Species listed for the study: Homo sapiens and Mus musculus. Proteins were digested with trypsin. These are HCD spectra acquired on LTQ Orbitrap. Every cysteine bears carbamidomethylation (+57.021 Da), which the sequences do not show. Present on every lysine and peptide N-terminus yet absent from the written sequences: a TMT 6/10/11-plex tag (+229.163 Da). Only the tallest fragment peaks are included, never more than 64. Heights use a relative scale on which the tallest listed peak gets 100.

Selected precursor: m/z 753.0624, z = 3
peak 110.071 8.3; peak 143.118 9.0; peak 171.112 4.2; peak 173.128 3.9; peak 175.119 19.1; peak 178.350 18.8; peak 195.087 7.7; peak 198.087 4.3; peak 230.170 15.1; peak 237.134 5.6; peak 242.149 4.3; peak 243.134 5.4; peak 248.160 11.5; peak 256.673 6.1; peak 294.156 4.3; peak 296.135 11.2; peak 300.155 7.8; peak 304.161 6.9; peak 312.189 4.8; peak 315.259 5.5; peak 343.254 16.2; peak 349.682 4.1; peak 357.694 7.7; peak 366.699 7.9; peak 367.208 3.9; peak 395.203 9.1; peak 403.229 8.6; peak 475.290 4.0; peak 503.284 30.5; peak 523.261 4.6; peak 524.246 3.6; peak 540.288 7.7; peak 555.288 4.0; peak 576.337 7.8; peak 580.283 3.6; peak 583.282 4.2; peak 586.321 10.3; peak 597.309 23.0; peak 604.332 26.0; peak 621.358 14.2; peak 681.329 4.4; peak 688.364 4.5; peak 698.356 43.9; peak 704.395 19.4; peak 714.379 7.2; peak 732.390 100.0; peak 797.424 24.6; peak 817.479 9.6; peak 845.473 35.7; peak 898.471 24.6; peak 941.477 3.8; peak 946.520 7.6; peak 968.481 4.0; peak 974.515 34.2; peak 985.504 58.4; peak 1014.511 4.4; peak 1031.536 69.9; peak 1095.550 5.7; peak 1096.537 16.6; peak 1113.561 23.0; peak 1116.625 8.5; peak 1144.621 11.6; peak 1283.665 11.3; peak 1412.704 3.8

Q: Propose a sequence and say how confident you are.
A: {"LCTQLEGLQSTVTGHVER": "secure"}

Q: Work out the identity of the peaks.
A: 110.071 is immonium H | 143.118 is internal GL-CO | 171.112 is internal GL | 175.119 is y1 | 195.087 is internal GH | 230.170 is intact tag | 237.134 is internal HV | 242.149 is internal QL | 243.134 is internal LE | 294.156 is internal GHV | 296.135 is internal TGH | 300.155 is internal LEG | 304.161 is y2 | 315.259 is a1 | 343.254 is b1 | 349.682 is y6++ | 395.203 is internal VTGH | 403.229 is y3 | 475.290 is a2 | 503.284 is b2 | 523.261 is y4-NH3 | 540.288 is y4 | 576.337 is a3 | 580.283 is y5-NH3 | 586.321 is b3-H2O | 597.309 is y5 | 604.332 is b3 | 681.329 is y6-NH3 | 698.356 is y6 | 704.395 is a4 | 714.379 is b4-H2O | 732.390 is b4 | 797.424 is y7 | 817.479 is a5 | 845.473 is b5 | 898.471 is y8 | 946.520 is a6 | 968.481 is y9-NH3 | 974.515 is b6 | 985.504 is y9 | 1014.511 is b7-NH3 | 1031.536 is b7 | 1095.550 is y10-H2O | 1096.537 is y10-NH3 | 1113.561 is y10 | 1116.625 is a8 | 1144.621 is b8 | 1283.665 is y12 | 1412.704 is y13